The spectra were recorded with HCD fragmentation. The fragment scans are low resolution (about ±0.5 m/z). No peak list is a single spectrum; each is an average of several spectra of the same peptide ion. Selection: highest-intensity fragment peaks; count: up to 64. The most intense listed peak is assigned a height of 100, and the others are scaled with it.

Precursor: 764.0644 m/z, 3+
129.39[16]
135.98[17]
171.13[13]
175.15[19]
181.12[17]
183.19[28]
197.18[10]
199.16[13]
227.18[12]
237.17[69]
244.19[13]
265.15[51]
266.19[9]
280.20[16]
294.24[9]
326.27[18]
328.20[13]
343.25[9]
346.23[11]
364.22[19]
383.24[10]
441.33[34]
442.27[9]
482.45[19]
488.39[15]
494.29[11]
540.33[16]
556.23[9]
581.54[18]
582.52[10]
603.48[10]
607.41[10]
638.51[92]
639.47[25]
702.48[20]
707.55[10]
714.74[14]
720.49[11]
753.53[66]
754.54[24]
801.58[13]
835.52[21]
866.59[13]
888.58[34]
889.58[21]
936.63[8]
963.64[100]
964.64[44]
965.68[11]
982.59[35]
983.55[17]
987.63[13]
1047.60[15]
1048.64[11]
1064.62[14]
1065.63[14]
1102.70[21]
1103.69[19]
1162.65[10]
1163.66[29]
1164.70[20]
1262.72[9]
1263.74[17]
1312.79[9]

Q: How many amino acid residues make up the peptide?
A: Number of residues: 20.

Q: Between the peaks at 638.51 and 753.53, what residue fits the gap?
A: The gap comes to 115.02. The residue that fits is aspartate (D), residue mass 115.03.

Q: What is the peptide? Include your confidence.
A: KDVYTLDFPTM(ox)PIDGPPVIR
Estimated confidence: high
Next best: n/a

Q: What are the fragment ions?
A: 175.15 (y1) | 227.18 (b2-NH3) | 244.19 (b2) | 326.27 (b3-NH3) | 343.25 (b3) | 482.45 (y9 2+) | 488.39 (b4-H2O) | 540.33 (b9 2+) | 556.23 (y10 2+) | 581.54 (y5) | 607.41 (b5) | 638.51 (y6) | 639.47 (y6 isotope) | 702.48 (b6-H2O) | 720.49 (b6) | 753.53 (y7) | 754.54 (y7 isotope) | 835.52 (b7) | 866.59 (y8) | 963.64 (y9) | 964.64 (y9 isotope) | 982.59 (b8) | 983.55 (b8 isotope) | 1162.65 (b10-H2O) | 1163.66 (b10-NH3) | 1164.70 (b10-NH3 isotope)

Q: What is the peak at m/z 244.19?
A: Identity of m/z 244.19: b2 - the first 2 residues (KD), charge 1+.

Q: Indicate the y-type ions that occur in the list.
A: y1, y5, y6, y7, y8, y9 and y10.

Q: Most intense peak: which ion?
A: That's y9 at m/z 963.64, in other words the last 9 residues (PIDGPPVIR), charge 1+.